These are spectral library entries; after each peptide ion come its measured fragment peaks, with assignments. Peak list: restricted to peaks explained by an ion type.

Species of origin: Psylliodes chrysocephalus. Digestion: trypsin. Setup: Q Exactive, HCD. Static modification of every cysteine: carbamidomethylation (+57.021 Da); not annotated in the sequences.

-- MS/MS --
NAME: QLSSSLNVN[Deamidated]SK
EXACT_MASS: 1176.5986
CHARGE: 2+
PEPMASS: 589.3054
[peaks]
84.045|6 [Q-17 immonium]
84.081|14 [K-17 immonium]
86.097|62 [L/I immonium]
101.071|32 [a1]
129.102|40 [y1-18]
130.087|17 [y1-17]
147.077|15 [int SS-28]
147.113|38 [y1]
157.061|6 [int SS-18]
173.128|7 [int LS-28]
175.071|8 [int SS]
201.124|20 [int LS]
214.155|74 [a2]
216.134|6 [y2-18]
224.139|20 [b2-18]
225.123|19 [b2-17]
228.135|6 [int LN]
234.145|100 [y2]
242.150|33 [b2]
311.171|14 [b3-18]
312.154|24 [b3-17]
329.182|7 [b3]
349.171|49 [y3]
448.240|20 [y4]
562.286|28 [y5]
580.302|68 [prec-18^2]
675.362|15 [y6]
762.402|25 [y7]
849.426|24 [y8]
926.451|17 [b9-18]
936.461|44 [y9]
How sure: 99%

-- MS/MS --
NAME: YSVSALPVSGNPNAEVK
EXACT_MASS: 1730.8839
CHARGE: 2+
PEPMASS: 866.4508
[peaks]
129.102|2 [y1-18]
136.076|7 [Y immonium]
147.113|2 [y1]
169.134|2 [int PV-28]
197.129|2 [int PV]
223.108|2 [a2]
233.092|4 [b2-18]
251.102|6 [b2]
272.160|6 [int SAL]
332.158|6 [b3-18]
341.182|2 [int PVSG]
345.177|4 [int SVSA]
419.189|2 [b4-18]
490.229|10 [b5-18]
508.238|6 [b5]
556.291|11 [y11^2]
603.313|7 [b6-18]
612.829|2 [y12^2]
621.323|5 [b6]
657.357|15 [y6]
828.420|8 [y8]
915.462|13 [y9]
1014.519|2 [y10]
1093.559|2 [y11-18]
1094.541|5 [y11-17]
1111.574|100 [y11]
1224.658|15 [y12]
1295.702|4 [y13]
1382.718|5 [y14]
How sure: 99%